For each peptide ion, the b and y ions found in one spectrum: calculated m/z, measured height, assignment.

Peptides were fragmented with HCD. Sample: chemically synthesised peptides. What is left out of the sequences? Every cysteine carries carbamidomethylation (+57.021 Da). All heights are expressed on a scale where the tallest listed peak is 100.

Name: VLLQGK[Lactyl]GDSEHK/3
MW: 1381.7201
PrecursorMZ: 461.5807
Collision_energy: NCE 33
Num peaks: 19
147.113 14 y1+
213.160 38 b2+
250.627 2 y4++
284.172 36 y2+
326.244 3 b3+
413.214 3 y3+
436.709 9 y7++
454.302 2 b4+
465.220 12 y8++
500.246 30 y4+
529.249 4 y9++
585.791 12 y10++
615.273 12 y5+
672.295 62 y6+
768.461 4 b7+
872.411 13 y7+
929.432 100 y8+
1057.491 7 y9+
1170.575 2 y10+

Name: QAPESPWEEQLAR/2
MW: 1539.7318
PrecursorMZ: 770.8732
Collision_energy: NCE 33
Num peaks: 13
175.119 100 y1+
200.103 65 b2+
246.156 29 y2+
297.156 13 b3+
359.240 18 y3+
487.299 46 y4+
514.762 16 y8++
616.341 60 y5+
745.384 46 y6+
931.463 27 y7+
1028.516 99 y8+
1115.548 32 y9+
1341.643 13 y11+

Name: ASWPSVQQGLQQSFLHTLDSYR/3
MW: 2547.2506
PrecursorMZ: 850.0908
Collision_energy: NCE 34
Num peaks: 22
175.119 64 y1+
213.111 58 y3++
338.182 8 y2+
345.156 9 b3+
425.214 87 y3+
540.241 23 y4+
653.325 21 y5+
754.373 80 y6+
832.923 48 y14++
891.432 100 y7+
896.952 18 y15++
960.982 27 y16++
1004.516 46 y8+
1010.516 9 y17++
1054.032 37 y18++
1054.532 20 b10+
1102.558 46 y19++
1151.584 36 y9+
1238.616 50 y10+
1366.675 38 y11+
1494.734 28 y12+
1664.839 14 y14+

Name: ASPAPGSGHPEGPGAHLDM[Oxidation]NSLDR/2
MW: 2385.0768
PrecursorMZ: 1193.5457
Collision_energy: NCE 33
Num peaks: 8
175.119 100 y1+
751.340 32 y6+
762.353 55 b9+
1030.466 65 y20++
1114.511 23 y22++
1398.643 22 y13+
1624.738 32 y15+
1635.751 19 b18+

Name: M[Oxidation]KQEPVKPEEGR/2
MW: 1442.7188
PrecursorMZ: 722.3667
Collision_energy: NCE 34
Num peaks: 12
175.119 33 y1+
232.140 24 y2+
358.190 10 y6++
361.183 12 y3+
456.251 18 y8++
587.278 100 y5+
715.373 30 y6+
729.360 5 b6+
814.442 12 y7+
911.495 99 y8+
1040.537 17 y9+
1168.596 14 y10+